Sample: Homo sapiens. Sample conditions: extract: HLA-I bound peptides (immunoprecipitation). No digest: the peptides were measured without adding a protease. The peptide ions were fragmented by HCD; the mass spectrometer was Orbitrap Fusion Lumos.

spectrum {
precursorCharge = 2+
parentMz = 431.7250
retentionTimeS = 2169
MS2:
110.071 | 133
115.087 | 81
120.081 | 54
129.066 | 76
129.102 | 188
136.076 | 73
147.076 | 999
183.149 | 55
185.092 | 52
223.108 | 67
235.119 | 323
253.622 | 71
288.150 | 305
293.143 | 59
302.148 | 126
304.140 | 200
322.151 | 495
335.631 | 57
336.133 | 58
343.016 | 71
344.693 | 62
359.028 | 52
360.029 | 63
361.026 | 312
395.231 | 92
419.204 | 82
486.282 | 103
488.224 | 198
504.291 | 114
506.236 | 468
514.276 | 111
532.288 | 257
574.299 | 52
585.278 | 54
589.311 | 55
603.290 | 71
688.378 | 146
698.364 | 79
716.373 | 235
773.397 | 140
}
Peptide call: SPHPSPLGA - almost certain, 99%
Theoretical neutral mass: 861.4345 Da
Precursor error: +1.1 ppm
Intensity explained: 65%
Protein: SWI/SNF-related matrix-associated actin-dependent regulator of chromatin subfamily A member 2 (SMARCA2, P51531)
Position in protein: 122-130
Neutral mass: 861.435 Da
Order taken from the database: S1-P2
Matched peaks:
110.07: immonium H
129.07: y2-H2O
147.08: y2
185.09: b2
235.12: int(PH)
253.62: b5^2
293.14: b6-H2O^2
302.15: b6^2
304.14: b3-H2O
322.15: b3
395.23: int(PSPL)
419.20: b4
488.22: b5-H2O
506.24: b5
585.28: b6-H2O
603.29: b6
688.38: a7
698.36: b7-H2O
716.37: b7
773.40: b8